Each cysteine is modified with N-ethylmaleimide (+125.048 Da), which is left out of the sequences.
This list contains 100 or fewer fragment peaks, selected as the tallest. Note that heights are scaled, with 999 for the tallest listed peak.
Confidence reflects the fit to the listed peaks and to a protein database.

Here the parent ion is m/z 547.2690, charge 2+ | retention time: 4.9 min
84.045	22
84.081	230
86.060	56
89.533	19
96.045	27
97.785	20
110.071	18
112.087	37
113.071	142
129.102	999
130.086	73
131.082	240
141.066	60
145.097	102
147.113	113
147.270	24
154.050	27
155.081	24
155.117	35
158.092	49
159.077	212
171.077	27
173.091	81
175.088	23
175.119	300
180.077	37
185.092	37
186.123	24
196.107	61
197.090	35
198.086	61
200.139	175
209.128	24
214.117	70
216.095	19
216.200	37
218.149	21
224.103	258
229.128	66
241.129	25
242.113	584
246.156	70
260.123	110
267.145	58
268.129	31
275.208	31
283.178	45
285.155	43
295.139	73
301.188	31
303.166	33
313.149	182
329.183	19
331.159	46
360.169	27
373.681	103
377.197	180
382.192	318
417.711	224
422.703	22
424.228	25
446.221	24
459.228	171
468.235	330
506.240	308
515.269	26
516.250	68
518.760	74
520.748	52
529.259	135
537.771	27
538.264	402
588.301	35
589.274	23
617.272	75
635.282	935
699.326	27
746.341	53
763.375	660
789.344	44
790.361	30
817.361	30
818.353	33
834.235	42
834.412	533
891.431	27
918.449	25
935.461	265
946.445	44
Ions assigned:
175.119  y1 +R
246.156  y2 +A
377.197  y3 +M
506.240  y4 +E
635.282  y5 +E
763.375  y6 +K
382.192  y6²⁺
834.412  y7 +A
417.711  y7²⁺
935.461  y8 +T
468.235  y8²⁺
518.760  y9²⁺ +T
159.077  b2 +GT
260.123  b3 +T
331.159  b4 +A
588.301  b6 +KE
158.092  y1-NH3
229.128  y2-NH3
360.169  y3-NH3
617.272  y5-H2O
373.681  y6-NH3²⁺
459.228  y8-H2O²⁺
141.066  b2-H2O
242.113  b3-H2O
313.149  b4-H2O
699.326  b7-H2O
131.082  a2
303.166  a4
538.264  precursor-H2O²⁺
145.097  internal TA-CO
155.081  internal TA-H2O
173.091  internal TA
200.139  internal AK
283.178  internal TAK-H2O
301.188  internal TAK
329.183  internal AKE
84.045  Imm-E-H2O
84.081  Imm-K-NH3
112.087  Imm-R-NH3
Assignment: GTTAKEEMAR
Conf.: 0.99
Not ruled out: none
Modifications: none
Matched intensity: 69%
Bond coverage: 9 of 9
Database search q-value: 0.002
Protein match: Succinate dehydrogenase cytochrome b560 subunit, mitochondrial (Sdhc, F7FI92)
Taxon: Rattus norvegicus
Observed mass: 1092.523 Da
Specificity: one end was not made by the enzyme
Residues the ladder does not order: none

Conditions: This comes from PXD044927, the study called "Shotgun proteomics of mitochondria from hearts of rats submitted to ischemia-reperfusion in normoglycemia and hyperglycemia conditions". Sample organism: Rattus norvegicus. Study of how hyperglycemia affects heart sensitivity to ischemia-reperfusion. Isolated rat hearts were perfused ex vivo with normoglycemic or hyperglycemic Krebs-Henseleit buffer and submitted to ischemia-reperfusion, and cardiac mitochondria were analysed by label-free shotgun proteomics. For digestion, trypsin was used. Acquired on Q Exactive HF.